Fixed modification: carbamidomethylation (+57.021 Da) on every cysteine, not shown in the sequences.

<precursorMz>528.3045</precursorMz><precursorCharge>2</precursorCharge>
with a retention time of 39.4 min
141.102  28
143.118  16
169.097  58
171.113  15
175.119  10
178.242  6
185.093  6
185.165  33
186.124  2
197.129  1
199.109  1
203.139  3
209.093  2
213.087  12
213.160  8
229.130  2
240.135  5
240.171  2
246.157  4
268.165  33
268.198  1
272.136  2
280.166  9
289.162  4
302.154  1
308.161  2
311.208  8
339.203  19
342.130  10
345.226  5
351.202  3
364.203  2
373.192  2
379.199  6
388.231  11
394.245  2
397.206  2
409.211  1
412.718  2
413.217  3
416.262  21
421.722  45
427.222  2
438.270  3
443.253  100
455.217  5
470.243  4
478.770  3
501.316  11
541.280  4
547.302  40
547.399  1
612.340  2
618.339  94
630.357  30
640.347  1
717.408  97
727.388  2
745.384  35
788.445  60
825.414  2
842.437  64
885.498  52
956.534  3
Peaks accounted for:
175.12 y1+ +R
246.16 y2+ +A
345.23 y3+ +V
416.26 y4+ +A
547.30 y5+ +M
618.34 y6+ +A
717.41 y7+ +V
788.45 y8+ +A
885.50 y9+ +P
443.25 y9++
956.53 y10+ +A
478.77 y10++
171.11 b2+ +VA
268.17 b3+ +P
339.20 b4+ +A
438.27 b5+ +V
640.35 b7+ +AM
229.13 y2-NH3+
143.12 a2+
240.17 a3+
311.21 a4+
141.10 int(AP-CO)
169.10 int(AP)
240.14 int(APA)
302.15 int(VAM)
373.19 int(AVAM)
470.24 int(PAVAM)
541.28 int(PAVAMA)
Match: VAPAVAMAVAR (prob. 99%)
Modified residues: none | Precursor mass error: -1.2 ppm | Matched intensity: 68% | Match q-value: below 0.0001 | Measured neutral mass: 1054.594 Da | Stretches of unproven order: none

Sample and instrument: The sample was obtained from Moorella thermoacetica ATCC 39073. Conditions of this sample: strain: ATCC 39073. Enzyme used for proteolysis: trypsin. Instrument: Orbitrap Fusion Lumos; fragmentation: HCD.